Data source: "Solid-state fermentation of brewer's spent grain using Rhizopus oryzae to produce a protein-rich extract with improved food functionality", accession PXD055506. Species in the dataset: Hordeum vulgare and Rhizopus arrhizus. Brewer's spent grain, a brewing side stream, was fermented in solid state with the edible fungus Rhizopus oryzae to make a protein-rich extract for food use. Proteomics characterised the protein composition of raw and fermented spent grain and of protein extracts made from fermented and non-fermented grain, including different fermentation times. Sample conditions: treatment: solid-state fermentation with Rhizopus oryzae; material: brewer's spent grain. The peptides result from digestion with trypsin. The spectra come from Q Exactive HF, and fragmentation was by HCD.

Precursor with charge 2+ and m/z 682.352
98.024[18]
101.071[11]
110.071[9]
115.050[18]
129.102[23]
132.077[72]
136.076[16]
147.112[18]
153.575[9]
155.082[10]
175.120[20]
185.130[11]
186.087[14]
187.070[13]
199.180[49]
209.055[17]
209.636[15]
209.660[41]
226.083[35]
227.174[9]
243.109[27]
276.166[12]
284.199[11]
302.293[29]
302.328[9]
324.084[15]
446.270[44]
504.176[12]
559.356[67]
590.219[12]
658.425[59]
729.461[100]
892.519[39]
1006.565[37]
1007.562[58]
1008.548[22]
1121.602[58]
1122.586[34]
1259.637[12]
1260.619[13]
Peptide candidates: {"NQDNYAVLGLTR": 0.99}
Modifications: none; Matched intensity: 49%; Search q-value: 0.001; Precursor neutral mass: 1362.689 Da; Stretches of unproven order: N1-Q2, G9-L10
Peak annotations:
y7 729.46
y5 559.36
y6 658.43
y10 1121.60
y4 446.27
y8 892.52
y9 1006.57
b2-NH3 226.08
b2 243.11
y1 175.12
immonium Y 136.08
y2 276.17
int. AVL 284.20
immonium Q 101.07